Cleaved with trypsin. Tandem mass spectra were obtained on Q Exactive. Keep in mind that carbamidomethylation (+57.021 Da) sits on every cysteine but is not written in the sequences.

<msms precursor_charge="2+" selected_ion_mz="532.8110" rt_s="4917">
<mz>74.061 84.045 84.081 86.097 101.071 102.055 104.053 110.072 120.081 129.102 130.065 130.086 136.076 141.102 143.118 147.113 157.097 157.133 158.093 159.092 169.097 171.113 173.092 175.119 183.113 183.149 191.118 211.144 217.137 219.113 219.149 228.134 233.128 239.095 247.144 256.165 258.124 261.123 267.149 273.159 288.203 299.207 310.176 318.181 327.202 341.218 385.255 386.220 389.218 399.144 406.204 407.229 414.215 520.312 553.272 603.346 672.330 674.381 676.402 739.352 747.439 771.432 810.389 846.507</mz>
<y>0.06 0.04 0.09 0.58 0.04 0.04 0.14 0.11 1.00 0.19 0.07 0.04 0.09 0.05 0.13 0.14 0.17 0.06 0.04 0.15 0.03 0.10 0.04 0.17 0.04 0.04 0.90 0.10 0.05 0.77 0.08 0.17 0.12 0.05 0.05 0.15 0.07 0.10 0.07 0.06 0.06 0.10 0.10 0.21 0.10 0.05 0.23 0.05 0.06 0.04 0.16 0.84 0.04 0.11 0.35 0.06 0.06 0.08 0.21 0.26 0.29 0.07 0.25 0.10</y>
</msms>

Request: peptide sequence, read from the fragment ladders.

For the precursor at m/z 532.8110 in charge state 2+, the neutral mass is 1063.607 Da.

From a start of water plus a proton (19.018), the y ions read from the C-terminal end:
y1 147.113: +128.095 = K
y2 310.176: +163.063 = Y
y3 407.229: +97.053 = P
y4 520.312: +113.083 = L/I
y? 676.402: +156.090 = a gap that could be R, or G + V
y? 747.439: +71.037 = A
y? 846.507: +99.068 = V
From the last y ion to the intact peptide (MH+): 218.11 = a gap that could be A + F

b ions in order from the N-terminus, measured from a proton (1.007):
b2 219.113: +218.106 = a gap that could be A + F
b3 318.181: +99.068 = V
b4 389.218: +71.037 = A

Partial sequence: [218.106 Da]VA[156.090 Da]LPYK. L stands for leucine or isoleucine, which have the same mass.

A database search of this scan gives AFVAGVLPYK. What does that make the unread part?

AF accounts for the 218.106 gap (calc. 218.106).
GV accounts for the 156.090 gap (calc. 156.090).
The whole peptide comes to 1063.607 Da, against 1063.607 measured.

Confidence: 0.99
Peak identities: imm K-NH3 = 84.081, imm L/I = 86.097, imm F = 120.081, y1-H2O = 129.102, y1-NH3 = 130.086, imm Y = 136.076, internal VA-CO = 143.118, y1 = 147.113, internal VA = 171.113, internal LP-CO = 183.149, a2 = 191.118, internal LP = 211.144, b2 = 219.113, internal FV-CO = 219.149, internal VAG = 228.134, internal PY-CO = 233.128, internal FV = 247.144, internal PY = 261.123, y2 = 310.176, b3 = 318.181, internal AGVL = 341.218, b4 = 389.218, y3 = 407.229, y4 = 520.312, y6 = 676.402, y7 = 747.439, y8 = 846.507
Likely co-fragmented peptide: VGVAWFGSSR (2+), giving b2 = 157.097, y1 = 175.119, b3 = 256.165, b4 = 327.202, y4 = 406.204, y5 = 553.272, y6 = 739.352, y7 = 810.389